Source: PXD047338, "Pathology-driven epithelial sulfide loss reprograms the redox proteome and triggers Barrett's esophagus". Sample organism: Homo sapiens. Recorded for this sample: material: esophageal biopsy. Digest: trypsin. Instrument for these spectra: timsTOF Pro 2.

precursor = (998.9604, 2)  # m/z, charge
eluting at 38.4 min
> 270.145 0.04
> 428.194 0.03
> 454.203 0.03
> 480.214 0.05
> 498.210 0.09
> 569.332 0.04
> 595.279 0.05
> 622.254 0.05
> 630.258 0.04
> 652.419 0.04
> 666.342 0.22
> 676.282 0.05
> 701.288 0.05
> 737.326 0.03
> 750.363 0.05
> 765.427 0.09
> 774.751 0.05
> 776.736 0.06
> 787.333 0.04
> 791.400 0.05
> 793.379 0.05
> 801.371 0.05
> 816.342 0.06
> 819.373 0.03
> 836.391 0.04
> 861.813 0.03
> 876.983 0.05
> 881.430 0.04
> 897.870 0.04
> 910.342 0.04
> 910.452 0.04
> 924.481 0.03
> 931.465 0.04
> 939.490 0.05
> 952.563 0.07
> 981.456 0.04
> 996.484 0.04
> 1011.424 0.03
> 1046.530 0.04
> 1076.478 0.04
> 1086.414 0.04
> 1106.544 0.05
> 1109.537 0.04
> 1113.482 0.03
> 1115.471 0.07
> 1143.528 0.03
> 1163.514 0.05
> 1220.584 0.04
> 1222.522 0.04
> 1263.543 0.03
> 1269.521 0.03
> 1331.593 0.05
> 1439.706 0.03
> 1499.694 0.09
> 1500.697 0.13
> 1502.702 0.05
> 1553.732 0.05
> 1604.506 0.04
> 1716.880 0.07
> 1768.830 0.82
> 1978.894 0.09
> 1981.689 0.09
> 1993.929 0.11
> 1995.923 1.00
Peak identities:
* 666.342 = y6
* 996.484 = y10
* 1143.528 = y11
* 1499.694 = y15
* 750.363 = y15++
* 836.391 = y17++
* 1768.830 = y18
* 595.279 = b6
* 1331.593 = b14
* 480.214 = b5-H2O
* 270.145 = int. PAT
* 1500.697 = y15 13C
Sequence: NNPATPSTAM[+15.9949]GSSVPYSTAK, 90%
Modifications: oxidation on M10
Elemental formula: C83H133N23O32S
Calculated mass: 1995.9208 Da
Share of listed intensity explained: 32%
Protein match: Nuclear pore complex protein Nup214 (NUP214, P35658)
Position in protein: 1130-1149
Observed mass: 1995.906 Da